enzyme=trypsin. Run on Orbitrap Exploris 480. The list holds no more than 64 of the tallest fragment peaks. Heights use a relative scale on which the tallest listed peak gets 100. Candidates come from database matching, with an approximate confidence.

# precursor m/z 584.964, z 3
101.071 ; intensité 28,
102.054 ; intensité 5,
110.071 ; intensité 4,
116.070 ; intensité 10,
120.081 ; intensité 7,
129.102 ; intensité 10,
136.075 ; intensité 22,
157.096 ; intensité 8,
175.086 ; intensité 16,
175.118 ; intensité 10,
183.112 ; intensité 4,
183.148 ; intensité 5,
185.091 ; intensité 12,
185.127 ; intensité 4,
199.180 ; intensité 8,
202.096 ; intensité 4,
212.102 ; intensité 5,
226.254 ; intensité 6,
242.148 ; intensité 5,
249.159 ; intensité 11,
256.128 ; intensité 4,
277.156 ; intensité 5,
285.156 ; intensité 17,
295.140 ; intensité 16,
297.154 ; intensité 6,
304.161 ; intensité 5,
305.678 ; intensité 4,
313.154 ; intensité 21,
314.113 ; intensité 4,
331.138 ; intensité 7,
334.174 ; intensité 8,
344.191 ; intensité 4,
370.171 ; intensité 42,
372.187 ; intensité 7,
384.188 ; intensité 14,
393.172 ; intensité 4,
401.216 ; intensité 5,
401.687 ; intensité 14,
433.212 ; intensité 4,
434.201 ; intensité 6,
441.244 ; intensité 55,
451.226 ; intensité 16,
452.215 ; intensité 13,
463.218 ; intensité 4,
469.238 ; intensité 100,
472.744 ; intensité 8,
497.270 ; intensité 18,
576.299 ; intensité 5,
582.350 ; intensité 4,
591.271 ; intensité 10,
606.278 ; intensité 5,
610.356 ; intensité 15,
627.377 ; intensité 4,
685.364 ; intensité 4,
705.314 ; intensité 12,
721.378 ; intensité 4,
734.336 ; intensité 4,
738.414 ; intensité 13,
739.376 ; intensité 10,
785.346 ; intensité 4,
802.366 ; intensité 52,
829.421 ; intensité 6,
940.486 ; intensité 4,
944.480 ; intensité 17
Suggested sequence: YLGYLEIVPNSAEER, 0.99
Modifications: none; Intensity explained: 29%; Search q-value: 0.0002
Marked peaks:
* 102.054 = imm E
* 136.075 = imm Y
* 175.118 = y1
* 249.159 = a2
* 277.156 = b2
* 304.161 = y2
* 334.174 = b3
* 370.171 = internal PNSA
* 393.172 = y7-NH3(2+)
* 401.687 = y7(2+)
* 451.226 = y8(2+)
* 463.218 = internal GYLE
* 591.271 = y5
* 705.314 = y6
* 785.346 = y7-NH3
* 802.366 = y7